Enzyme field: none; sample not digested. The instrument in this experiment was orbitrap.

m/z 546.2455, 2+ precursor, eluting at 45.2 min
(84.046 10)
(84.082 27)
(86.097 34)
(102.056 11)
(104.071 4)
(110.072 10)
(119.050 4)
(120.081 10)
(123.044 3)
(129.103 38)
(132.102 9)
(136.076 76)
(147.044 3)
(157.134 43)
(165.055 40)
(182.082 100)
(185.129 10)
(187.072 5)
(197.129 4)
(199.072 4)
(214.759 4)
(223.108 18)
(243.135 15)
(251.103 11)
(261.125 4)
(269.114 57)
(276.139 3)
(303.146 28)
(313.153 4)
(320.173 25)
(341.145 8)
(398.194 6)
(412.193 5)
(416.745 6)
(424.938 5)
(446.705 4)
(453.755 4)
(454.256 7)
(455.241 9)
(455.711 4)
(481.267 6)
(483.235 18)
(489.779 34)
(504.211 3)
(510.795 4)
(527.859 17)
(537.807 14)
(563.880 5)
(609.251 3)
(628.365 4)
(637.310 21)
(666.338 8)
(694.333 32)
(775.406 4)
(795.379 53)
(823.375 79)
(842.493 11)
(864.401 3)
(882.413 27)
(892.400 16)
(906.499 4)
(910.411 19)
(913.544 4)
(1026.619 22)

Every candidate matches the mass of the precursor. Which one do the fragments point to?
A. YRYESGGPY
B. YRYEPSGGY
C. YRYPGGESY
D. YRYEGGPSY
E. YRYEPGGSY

Option C: YRYPGGESY.

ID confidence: confident, 99%
Interpreted peaks: 84.046 is imm. E-H2O, 102.056 is imm. E, 136.076 is imm. Y, 182.082 is y1, 187.072 is internal GE, 251.103 is y2-H2O, 261.125 is internal YP, 269.114 is y2, 303.146 is b2-NH3, 320.173 is b2, 341.145 is internal PGGE, 412.193 is b7 2+, 446.705 is b8-H2O 2+, 455.241 is a3, 455.711 is b8 2+, 483.235 is b3, 609.251 is y6, 637.310 is b5, 666.338 is a6, 694.333 is b6, 795.379 is a7, 823.375 is b7, 882.413 is a8, 892.400 is b8-H2O, 910.411 is b8